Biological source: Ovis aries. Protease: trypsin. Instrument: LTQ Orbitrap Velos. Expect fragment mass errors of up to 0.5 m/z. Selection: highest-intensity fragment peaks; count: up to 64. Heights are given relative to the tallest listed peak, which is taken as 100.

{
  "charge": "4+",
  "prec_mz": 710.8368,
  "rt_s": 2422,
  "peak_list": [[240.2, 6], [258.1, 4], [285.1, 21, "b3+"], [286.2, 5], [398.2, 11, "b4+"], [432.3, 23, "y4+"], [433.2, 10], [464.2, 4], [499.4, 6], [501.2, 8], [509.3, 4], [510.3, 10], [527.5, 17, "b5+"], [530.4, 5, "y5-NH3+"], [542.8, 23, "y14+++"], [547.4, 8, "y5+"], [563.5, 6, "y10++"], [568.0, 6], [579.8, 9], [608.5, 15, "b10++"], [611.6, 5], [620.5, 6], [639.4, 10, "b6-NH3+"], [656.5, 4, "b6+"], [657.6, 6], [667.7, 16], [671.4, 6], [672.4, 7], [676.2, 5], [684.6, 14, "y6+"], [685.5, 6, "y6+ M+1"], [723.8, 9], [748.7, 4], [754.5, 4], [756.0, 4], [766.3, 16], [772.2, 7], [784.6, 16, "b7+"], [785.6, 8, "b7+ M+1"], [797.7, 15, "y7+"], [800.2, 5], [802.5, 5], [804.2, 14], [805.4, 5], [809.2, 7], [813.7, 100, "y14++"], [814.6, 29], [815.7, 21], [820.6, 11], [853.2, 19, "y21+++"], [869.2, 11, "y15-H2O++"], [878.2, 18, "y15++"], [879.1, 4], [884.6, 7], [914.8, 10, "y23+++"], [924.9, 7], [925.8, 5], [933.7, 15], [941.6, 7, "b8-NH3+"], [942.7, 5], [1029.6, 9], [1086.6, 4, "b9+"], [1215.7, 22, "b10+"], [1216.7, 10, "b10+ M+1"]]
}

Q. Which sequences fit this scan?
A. VGQLEEQC(+71.04)QEPC(+57.02)QDTVKIHDVTGR
Posterior probability: 90%
Alternatives: none found

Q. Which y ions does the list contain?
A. y4, y5, y6, y7, y10, y14, y15, y21 and y23.

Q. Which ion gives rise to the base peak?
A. m/z 813.7 is identified as y14++, representing the last 14 residues (PCQDTVKIHDVTGR), charge 2+.